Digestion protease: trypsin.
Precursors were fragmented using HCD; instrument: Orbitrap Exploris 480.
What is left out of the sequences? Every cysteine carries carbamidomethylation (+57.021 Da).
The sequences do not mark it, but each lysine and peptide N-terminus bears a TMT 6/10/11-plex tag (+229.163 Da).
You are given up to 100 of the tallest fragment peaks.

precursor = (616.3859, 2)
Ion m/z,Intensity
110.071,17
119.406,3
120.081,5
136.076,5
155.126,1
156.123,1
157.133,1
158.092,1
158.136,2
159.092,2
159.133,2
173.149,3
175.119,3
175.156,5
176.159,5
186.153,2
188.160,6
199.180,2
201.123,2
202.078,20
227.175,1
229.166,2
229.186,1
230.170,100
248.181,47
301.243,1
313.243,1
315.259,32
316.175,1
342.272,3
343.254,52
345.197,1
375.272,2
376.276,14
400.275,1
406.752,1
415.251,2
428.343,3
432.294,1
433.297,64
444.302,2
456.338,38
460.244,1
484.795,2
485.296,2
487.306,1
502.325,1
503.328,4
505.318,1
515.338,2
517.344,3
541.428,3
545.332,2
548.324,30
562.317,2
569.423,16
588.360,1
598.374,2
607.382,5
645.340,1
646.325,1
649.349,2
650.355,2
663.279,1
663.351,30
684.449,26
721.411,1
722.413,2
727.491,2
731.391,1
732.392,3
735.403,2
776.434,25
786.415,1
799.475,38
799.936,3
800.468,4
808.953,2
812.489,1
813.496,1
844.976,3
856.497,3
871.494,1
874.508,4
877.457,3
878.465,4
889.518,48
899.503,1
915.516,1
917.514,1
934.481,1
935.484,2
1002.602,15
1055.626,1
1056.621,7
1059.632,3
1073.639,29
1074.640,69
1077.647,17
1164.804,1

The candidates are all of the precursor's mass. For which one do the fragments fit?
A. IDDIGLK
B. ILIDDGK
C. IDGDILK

Candidate B: ILIDDGK.

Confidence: 95%
Annotation: 199.18: internal LI-CO; 227.18: internal LI; 230.17: tag ion; 315.26: a1; 343.25: b1; 376.28: y1; 428.34: a2; 433.30: y2; 456.34: b2; 541.43: a3; 548.32: y3; 569.42: b3; 607.38: precursor-H2O²⁺; 645.34: y4-H2O; 646.33: y4-NH3; 663.35: y4; 684.45: b4; 776.43: y5; 799.48: b5; 856.50: b6; 889.52: y6